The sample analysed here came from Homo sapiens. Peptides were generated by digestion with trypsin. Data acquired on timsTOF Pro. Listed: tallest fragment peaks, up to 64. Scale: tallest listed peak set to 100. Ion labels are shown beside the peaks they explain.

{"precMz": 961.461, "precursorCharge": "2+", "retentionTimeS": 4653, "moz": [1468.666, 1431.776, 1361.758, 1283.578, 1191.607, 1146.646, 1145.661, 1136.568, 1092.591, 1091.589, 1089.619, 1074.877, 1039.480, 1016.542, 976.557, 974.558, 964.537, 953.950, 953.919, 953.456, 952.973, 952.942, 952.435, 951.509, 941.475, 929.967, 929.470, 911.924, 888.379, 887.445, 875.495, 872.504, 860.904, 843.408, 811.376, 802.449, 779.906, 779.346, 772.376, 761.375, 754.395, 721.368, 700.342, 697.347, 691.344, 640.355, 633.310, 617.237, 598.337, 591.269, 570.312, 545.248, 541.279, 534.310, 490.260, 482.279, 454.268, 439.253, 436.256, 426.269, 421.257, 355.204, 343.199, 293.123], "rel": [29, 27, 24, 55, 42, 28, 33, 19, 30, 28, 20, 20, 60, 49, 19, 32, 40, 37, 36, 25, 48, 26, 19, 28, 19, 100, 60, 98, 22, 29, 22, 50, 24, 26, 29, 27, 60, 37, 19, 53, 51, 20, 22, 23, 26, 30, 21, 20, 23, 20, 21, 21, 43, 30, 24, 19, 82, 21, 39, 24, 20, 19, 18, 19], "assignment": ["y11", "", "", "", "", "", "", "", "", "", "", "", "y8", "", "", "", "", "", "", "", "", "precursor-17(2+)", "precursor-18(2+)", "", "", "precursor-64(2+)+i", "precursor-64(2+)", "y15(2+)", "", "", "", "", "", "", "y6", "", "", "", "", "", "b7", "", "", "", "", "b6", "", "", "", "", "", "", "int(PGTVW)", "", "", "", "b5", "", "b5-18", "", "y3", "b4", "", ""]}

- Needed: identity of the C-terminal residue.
  R, arginine.

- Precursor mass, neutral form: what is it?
  1920.907 Da, from (m/z − 1.00728) × 2.

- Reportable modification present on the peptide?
  Yes, it is modified: oxidation on M12.

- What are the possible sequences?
  VPGTVWNEIDDM[+15.9949]QVFR, 99%

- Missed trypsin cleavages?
  Count: 0.

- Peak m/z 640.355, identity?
  The peak at m/z 640.355 is b6: the first 6 residues (VPGTVW), charge 1+.

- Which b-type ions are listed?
  b4, b5, b6 and b7.